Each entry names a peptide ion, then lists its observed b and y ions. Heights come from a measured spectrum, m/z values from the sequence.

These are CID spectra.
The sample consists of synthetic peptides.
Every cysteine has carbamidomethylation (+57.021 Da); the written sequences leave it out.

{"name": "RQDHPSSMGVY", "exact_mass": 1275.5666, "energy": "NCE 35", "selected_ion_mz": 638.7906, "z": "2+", "ions": [[182.081, 1, "y1"], [281.150, 1, "y2"], [285.167, 1, "b2"], [317.656, 1, "b5^2"], [338.171, 1, "y3"], [361.172, 2, "b6^2"], [400.194, 7, "b3"], [404.688, 3, "b7^2"], [439.197, 1, "y8^2"], [469.212, 2, "y4"], [470.209, 4, "b8^2"], [498.719, 96, "b9^2"], [537.253, 35, "b4"], [548.254, 100, "b10^2"], [556.244, 3, "y5"], [634.306, 1, "b5"], [643.276, 1, "y6"], [721.338, 2, "b6"], [740.328, 22, "y7"], [808.370, 3, "b7"], [877.387, 3, "y8"], [939.410, 9, "b8"], [992.414, 1, "y9"], [996.432, 8, "b9"], [1095.500, 2, "b10"], [1120.473, 1, "y10"]]}

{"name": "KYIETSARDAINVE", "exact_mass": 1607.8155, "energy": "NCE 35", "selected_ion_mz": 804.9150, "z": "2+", "ions": [[247.129, 2, "y2"], [292.166, 3, "b2"], [361.172, 4, "y3"], [397.208, 1, "b7^2"], [405.250, 3, "b3"], [444.233, 1, "y8^2"], [474.256, 2, "y4"], [475.259, 1, "b8^2"], [534.292, 4, "b4"], [538.273, 1, "y10^2"], [545.293, 4, "y5"], [568.291, 5, "b10^2"], [602.794, 3, "y11^2"], [624.833, 22, "b11^2"], [635.340, 3, "b5"], [659.336, 4, "y12^2"], [660.320, 3, "y6"], [681.854, 90, "b12^2"], [722.372, 26, "b6"], [731.388, 100, "b13^2"], [793.409, 3, "b7"], [816.421, 5, "y7"], [887.458, 7, "y8"], [949.510, 6, "b8"], [974.490, 11, "y9"], [1064.537, 16, "b9"], [1075.538, 20, "y10"], [1135.574, 10, "b10"], [1204.580, 16, "y11"], [1248.658, 30, "b11"], [1317.664, 18, "y12"], [1362.701, 6, "b12"], [1461.770, 1, "b13"], [1480.728, 12, "y13"]]}

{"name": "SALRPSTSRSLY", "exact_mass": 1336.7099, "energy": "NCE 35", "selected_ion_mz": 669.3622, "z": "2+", "ions": [[272.160, 3, "b3"], [295.165, 2, "y2"], [306.677, 1, "b6^2"], [357.201, 1, "b7^2"], [382.197, 1, "y3"], [407.209, 1, "y7^2"], [428.262, 28, "b4"], [455.735, 4, "y8^2"], [478.767, 32, "b9^2"], [522.283, 16, "b10^2"], [525.314, 9, "b5"], [533.786, 4, "y9^2"], [538.298, 3, "y4"], [578.825, 20, "b11^2"], [590.328, 3, "y10^2"], [612.346, 3, "b6"], [625.330, 5, "y5"], [713.394, 4, "b7"], [726.378, 4, "y6"], [800.426, 6, "b8"], [813.410, 4, "y7"], [910.463, 100, "y8"], [956.527, 1, "b9"], [1043.559, 1, "b10"], [1066.564, 1, "y9"], [1179.648, 1, "y10"]]}

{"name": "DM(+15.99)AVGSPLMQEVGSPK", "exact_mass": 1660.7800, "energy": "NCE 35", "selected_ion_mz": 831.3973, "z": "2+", "ions": [[244.166, 2, "y2"], [263.070, 9, "b2"], [331.198, 4, "y3"], [334.107, 25, "b3"], [388.219, 8, "y4"], [433.175, 21, "b4"], [438.218, 1, "y8^2"], [487.287, 5, "y5"], [490.197, 4, "b5"], [543.287, 2, "y10^2"], [577.229, 18, "b6"], [615.313, 2, "y12^2"], [616.330, 6, "y6"], [664.848, 13, "y13^2"], [674.281, 1, "b7"], [700.366, 14, "y14^2"], [744.389, 12, "y7"], [773.884, 41, "y15^2"], [787.365, 8, "b8"], [875.429, 11, "y8"], [918.406, 6, "b9"], [988.513, 2, "y9"], [1046.464, 3, "b10"], [1085.566, 82, "y10"], [1172.598, 21, "y11"], [1175.507, 4, "b11"], [1229.620, 100, "y12"], [1274.576, 10, "b12"], [1328.688, 14, "y13"], [1331.597, 5, "b13"], [1399.725, 7, "y14"], [1418.629, 7, "b14"], [1515.682, 3, "b15"]]}

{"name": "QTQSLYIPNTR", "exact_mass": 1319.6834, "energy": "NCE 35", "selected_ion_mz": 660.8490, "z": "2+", "ions": [[230.114, 2, "b2"], [276.167, 5, "y2"], [358.172, 2, "b3"], [382.208, 2, "y6^2"], [390.210, 1, "y3"], [445.204, 2, "b4"], [482.267, 2, "y8^2"], [487.262, 100, "y4"], [558.288, 9, "b5"], [596.820, 3, "y10^2"], [600.346, 25, "y5"], [721.352, 6, "b6"], [763.410, 46, "y6"], [834.436, 21, "b7"], [876.494, 5, "y7"], [931.488, 5, "b8"], [963.526, 9, "y8"], [1045.531, 5, "b9"], [1091.584, 8, "y9"], [1146.579, 2, "b10"], [1192.632, 2, "y10"]]}

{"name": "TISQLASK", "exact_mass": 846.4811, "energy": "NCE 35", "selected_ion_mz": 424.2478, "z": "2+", "ions": [[147.113, 1, "y1"], [215.139, 26, "b2"], [234.145, 3, "y2"], [273.666, 1, "y5^2"], [302.171, 1, "b3"], [305.182, 1, "y3"], [317.182, 1, "y6^2"], [373.724, 1, "y7^2"], [418.266, 2, "y4"], [430.230, 1, "b4"], [543.314, 1, "b5"], [546.325, 2, "y5"], [614.351, 2, "b6"], [633.357, 100, "y6"], [701.383, 1, "b7"], [746.441, 1, "y7"]]}

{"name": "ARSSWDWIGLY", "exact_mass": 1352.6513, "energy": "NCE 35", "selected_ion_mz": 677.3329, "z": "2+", "ions": [[228.146, 1, "b2"], [295.165, 5, "y2"], [315.178, 1, "b3"], [352.162, 11, "b6^2"], [352.187, 11, "y3"], [402.210, 1, "b4"], [465.271, 8, "y4"], [501.743, 3, "b8^2"], [530.254, 19, "b9^2"], [586.796, 100, "b10^2"], [588.289, 8, "b5"], [651.350, 4, "y5"], [703.316, 7, "b6"], [766.377, 2, "y6"], [889.395, 12, "b7"], [952.456, 1, "y7"], [1002.479, 36, "b8"], [1039.488, 1, "y8"], [1059.501, 19, "b9"], [1126.520, 1, "y9"], [1172.585, 11, "b10"]]}

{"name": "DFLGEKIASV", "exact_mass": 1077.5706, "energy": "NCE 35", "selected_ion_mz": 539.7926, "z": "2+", "ions": [[205.118, 23, "y2"], [259.171, 1, "y5^2"], [263.103, 56, "b2"], [276.155, 7, "y3"], [345.676, 1, "b6^2"], [352.203, 8, "y7^2"], [376.187, 40, "b3"], [389.239, 5, "y4"], [402.219, 2, "b7^2"], [408.745, 21, "y8^2"], [433.208, 12, "b4"], [437.737, 3, "b8^2"], [481.253, 30, "b9^2"], [482.279, 11, "y9^2"], [517.334, 31, "y5"], [562.251, 16, "b5"], [646.377, 14, "y6"], [690.346, 6, "b6"], [703.398, 100, "y7"], [803.430, 17, "b7"], [816.483, 49, "y8"], [874.467, 49, "b8"], [961.499, 25, "b9"], [963.551, 1, "y9"]]}

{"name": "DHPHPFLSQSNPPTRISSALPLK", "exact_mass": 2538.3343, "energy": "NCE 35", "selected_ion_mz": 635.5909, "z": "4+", "ions": [[179.128, 1, "y3^2"], [195.424, 1, "b5^3"], [244.106, 4, "b4^2"], [244.447, 4, "b6^3"], [253.093, 23, "b2"], [260.197, 2, "y2"], [271.189, 1, "y5^2"], [282.142, 1, "b7^3"], [292.632, 4, "b5^2"], [311.152, 11, "b8^3"], [328.878, 2, "y9^3"], [350.146, 3, "b3"], [353.838, 6, "b9^3"], [357.250, 20, "y3"], [358.221, 9, "y7^2"], [362.561, 3, "y10^3"], [366.167, 23, "b6^2"], [422.709, 24, "b7^2"], [427.263, 17, "y12^3"], [453.214, 6, "b12^3"], [465.277, 8, "y13^3"], [466.225, 13, "b8^2"], [470.334, 12, "y4"], [485.565, 6, "b13^3"], [487.205, 41, "b4"], [494.288, 5, "y14^3"], [519.248, 7, "b14^3"], [530.254, 24, "b9^2"], [536.974, 11, "y15^3"], [541.371, 9, "y5"], [543.338, 14, "y10^2"], [571.281, 17, "b15^3"], [573.770, 11, "b10^2"], [584.258, 13, "b5"], [603.679, 49, "y17^3"], [608.976, 37, "b16^3"], [628.403, 9, "y6"], [640.390, 27, "y12^2"], [652.702, 8, "y18^3"], [666.998, 6, "b18^3"], [679.318, 24, "b12^2"], [685.053, 100, "y19^3"], [697.412, 49, "y13^2"], [715.435, 8, "y7"], [727.844, 15, "b13^2"], [731.326, 21, "b6"], [740.928, 83, "y14^2"], [778.368, 6, "b14^2"], [798.417, 5, "b22^3"], [804.957, 21, "y15^2"], [808.776, 11, "y22^3"], [828.519, 29, "y8"], [844.410, 18, "b7"], [848.473, 73, "y16^2"], [856.419, 3, "b15^2"], [905.015, 50, "y17^2"], [912.961, 3, "b16^2"], [931.442, 5, "b8"], [956.477, 2, "b17^2"], [978.549, 4, "y18^2"], [984.620, 3, "y9"], [1027.076, 36, "y19^2"], [1035.511, 10, "b19^2"], [1059.501, 4, "b9"], [1085.668, 2, "y10"], [1092.053, 2, "b20^2"], [1140.580, 1, "b21^2"], [1146.533, 1, "b10"], [1182.720, 1, "y11"], [1260.576, 2, "b11"], [1279.773, 1, "y12"]]}

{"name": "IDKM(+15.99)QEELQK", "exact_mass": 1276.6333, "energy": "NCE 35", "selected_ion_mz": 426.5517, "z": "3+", "ions": [[138.089, 1, "y2^2"], [147.113, 1, "y1"], [179.110, 1, "b3^2"], [194.631, 1, "y3^2"], [229.118, 4, "b2"], [259.153, 1, "y4^2"], [275.171, 1, "y2"], [316.657, 1, "b5^2"], [357.213, 1, "b3"], [381.179, 2, "b6^2"], [387.703, 1, "y6^2"], [388.255, 4, "y3"], [445.700, 1, "b7^2"], [461.221, 1, "y7^2"], [502.242, 1, "b8^2"], [504.249, 1, "b4"], [517.298, 8, "y4"], [525.268, 26, "y8^2"], [566.271, 3, "b9^2"], [582.782, 100, "y9^2"], [632.307, 1, "b5"], [646.341, 2, "y5"], [761.350, 1, "b6"], [774.399, 1, "y6"], [890.392, 1, "b7"], [921.435, 1, "y7"], [1003.477, 1, "b8"]]}

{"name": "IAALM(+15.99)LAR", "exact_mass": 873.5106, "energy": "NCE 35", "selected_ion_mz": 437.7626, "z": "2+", "ions": [[175.119, 5, "y1"], [185.128, 36, "b2"], [246.156, 8, "y2"], [253.641, 1, "y4^2"], [256.166, 15, "b3"], [310.183, 2, "y5^2"], [345.702, 36, "y6^2"], [359.240, 12, "y3"], [369.250, 6, "b4"], [381.221, 10, "y7^2"], [506.276, 31, "y4"], [516.285, 5, "b5"], [619.360, 26, "y5"], [629.369, 5, "b6"], [690.397, 100, "y6"], [700.406, 5, "b7"], [761.434, 21, "y7"]]}

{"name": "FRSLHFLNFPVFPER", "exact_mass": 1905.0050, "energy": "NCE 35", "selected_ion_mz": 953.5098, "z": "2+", "ions": [[304.162, 13, "y2"], [304.177, 13, "b2"], [391.209, 9, "b3"], [401.214, 32, "y3"], [446.240, 1, "y7^2"], [451.256, 3, "b7^2"], [503.261, 1, "y8^2"], [504.293, 6, "b4"], [508.277, 9, "b8^2"], [548.283, 22, "y4"], [559.803, 4, "y9^2"], [581.811, 15, "b9^2"], [630.338, 13, "b10^2"], [633.338, 1, "y10^2"], [641.352, 21, "b5"], [647.351, 6, "y5"], [679.872, 11, "b11^2"], [701.867, 9, "y11^2"], [744.404, 100, "y6"], [753.406, 15, "b12^2"], [758.409, 2, "y12^2"], [788.420, 16, "b6"], [801.925, 8, "y13^2"], [801.933, 8, "b13^2"], [866.454, 5, "b14^2"], [879.976, 5, "y14^2"], [891.472, 50, "y7"], [901.504, 20, "b7"], [1005.515, 49, "y8"], [1015.547, 31, "b8"], [1118.599, 74, "y9"], [1162.616, 44, "b9"], [1259.668, 5, "b10"], [1265.668, 77, "y10"], [1358.737, 31, "b11"], [1402.727, 35, "y11"], [1505.805, 61, "b12"], [1515.811, 20, "y12"], [1602.843, 44, "y13"], [1602.858, 44, "b13"], [1731.901, 61, "b14"], [1758.944, 1, "y14"]]}